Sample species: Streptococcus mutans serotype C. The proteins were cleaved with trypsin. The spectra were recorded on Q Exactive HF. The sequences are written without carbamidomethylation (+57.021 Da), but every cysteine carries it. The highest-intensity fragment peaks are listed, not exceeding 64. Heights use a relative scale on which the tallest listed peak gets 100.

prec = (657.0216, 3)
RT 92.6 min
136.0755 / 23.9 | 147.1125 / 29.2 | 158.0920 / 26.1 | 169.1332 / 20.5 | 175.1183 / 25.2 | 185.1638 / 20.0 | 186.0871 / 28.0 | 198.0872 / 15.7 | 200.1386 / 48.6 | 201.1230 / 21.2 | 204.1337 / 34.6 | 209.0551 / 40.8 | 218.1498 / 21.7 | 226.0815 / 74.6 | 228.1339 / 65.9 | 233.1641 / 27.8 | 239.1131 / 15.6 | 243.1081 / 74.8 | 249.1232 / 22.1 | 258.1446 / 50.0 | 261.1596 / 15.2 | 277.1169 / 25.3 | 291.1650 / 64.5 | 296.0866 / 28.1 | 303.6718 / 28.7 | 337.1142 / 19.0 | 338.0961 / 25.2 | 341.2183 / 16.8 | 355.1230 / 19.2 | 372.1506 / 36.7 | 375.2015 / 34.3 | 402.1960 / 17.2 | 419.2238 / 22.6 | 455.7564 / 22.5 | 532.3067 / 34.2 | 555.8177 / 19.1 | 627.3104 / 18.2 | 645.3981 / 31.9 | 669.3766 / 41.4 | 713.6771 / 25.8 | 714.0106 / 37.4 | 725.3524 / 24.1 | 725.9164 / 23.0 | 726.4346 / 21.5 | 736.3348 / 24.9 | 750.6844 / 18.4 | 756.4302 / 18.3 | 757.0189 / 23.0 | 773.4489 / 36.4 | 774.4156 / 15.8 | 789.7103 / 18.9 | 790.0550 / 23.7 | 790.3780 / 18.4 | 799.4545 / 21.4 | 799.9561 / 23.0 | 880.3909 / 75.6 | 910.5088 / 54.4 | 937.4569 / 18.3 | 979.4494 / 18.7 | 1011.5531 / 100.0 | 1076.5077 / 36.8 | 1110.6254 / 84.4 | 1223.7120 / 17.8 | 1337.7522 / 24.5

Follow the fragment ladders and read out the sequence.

The uncharged mass of the precursor at m/z 657.0216 (3+) is 1968.043 Da.

The y ions, taken from the C-terminus, build up from water plus a proton (19.018):
y1 147.1125: +128.0947 = K
y2 204.1337: +57.0212 = G
y3 291.1650: +87.0313 = S
y4 419.2238: +128.0588 = Q
y5 532.3067: +113.0829 = L/I
y6 645.3981: +113.0914 = L/I
y7 773.4489: +128.0508 = Q
y8 910.5088: +137.0599 = H
y9 1011.5531: +101.0443 = T
y10 1110.6254: +99.0723 = V
y11 1223.7120: +113.0866 = L/I
y12 1337.7522: +114.0402 = N
From the final y ion to the whole peptide (MH+): 631.30 = an open gap

b ions: N-terminus first, starting mass one proton (1.007):
b2 243.1081: +242.1008 = a gap consistent with N + Q
b3 372.1506: +129.0425 = E

Across the two ladders, b 372.1506 to the complement of y 1337.7522: 260.15 = a gap consistent with F + L/I

What the steps support is [242.1008]E[260.15]NLVTHQLLQSGK; they leave the rest open. Any L could be I.

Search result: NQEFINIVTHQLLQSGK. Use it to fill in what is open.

242.1008: NQ, 242.102 by calculation
260.15: FI, 260.152 by calculation
Peptide mass: 1968.043 Da (calculated).

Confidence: 0.99
Peak assignments: 147.1125 is y1 | 200.1386 is internal IN-CO | 201.1230 is internal VT | 204.1337 is y2 | 226.0815 is b2-NH3 | 228.1339 is internal IN | 233.1641 is internal FI-CO | 239.1131 is internal TH | 243.1081 is b2 | 249.1232 is internal EF-CO | 258.1446 is y5-NH3(2+) | 261.1596 is internal FI | 277.1169 is internal EF | 291.1650 is y3 | 341.2183 is internal INI | 355.1230 is b3-NH3 | 372.1506 is b3 | 375.2015 is internal FIN | 402.1960 is y4-NH3 | 419.2238 is y4 | 455.7564 is y8(2+) | 532.3067 is y5 | 555.8177 is y10(2+) | 645.3981 is y6 | 669.3766 is y12(2+) | 725.9164 is y13(2+) | 756.4302 is y7-NH3 | 773.4489 is y7 | 799.4545 is y14(2+) | 799.9561 is y14(2+) iso1 | 910.5088 is y8 | 1011.5531 is y9 | 1110.6254 is y10 | 1223.7120 is y11 | 1337.7522 is y12